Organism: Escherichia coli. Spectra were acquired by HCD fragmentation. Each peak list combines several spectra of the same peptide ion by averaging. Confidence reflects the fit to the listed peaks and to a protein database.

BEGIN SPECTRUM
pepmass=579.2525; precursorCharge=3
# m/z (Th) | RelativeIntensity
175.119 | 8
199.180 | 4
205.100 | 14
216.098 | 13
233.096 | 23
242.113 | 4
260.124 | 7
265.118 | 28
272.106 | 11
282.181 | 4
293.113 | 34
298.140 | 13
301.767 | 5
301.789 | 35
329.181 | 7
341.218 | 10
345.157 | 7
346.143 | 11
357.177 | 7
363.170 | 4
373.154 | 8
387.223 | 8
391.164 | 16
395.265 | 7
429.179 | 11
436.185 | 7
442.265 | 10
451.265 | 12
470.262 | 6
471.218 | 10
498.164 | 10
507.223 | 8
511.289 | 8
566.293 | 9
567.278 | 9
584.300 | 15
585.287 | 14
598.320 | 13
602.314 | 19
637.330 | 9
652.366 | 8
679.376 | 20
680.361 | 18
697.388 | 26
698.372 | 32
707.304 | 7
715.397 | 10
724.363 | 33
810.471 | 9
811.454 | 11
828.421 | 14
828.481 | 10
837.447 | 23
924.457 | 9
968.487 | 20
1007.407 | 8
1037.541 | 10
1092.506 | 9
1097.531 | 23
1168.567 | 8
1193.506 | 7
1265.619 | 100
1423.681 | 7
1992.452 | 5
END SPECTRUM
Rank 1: MTGT(+79.97)PAEMLSADYIR (prob. 80%); else MT(+79.97)GTPAEMLSADYIR (prob. 20%)
Same sequence; the site is what is uncertain.
Explained peaks under the best match: 175.119 y1, 205.100 a2, 233.096 b2, 272.106 b3-H2O, 298.140 PAE internal, 373.154 b4-H3PO4, 429.179 PAEM internal, 451.265 y3, 566.293 y4, 637.330 y5, 724.363 y6, 837.447 y7, 968.487 y8, 1097.531 y9, 1168.567 y10, 1265.619 y11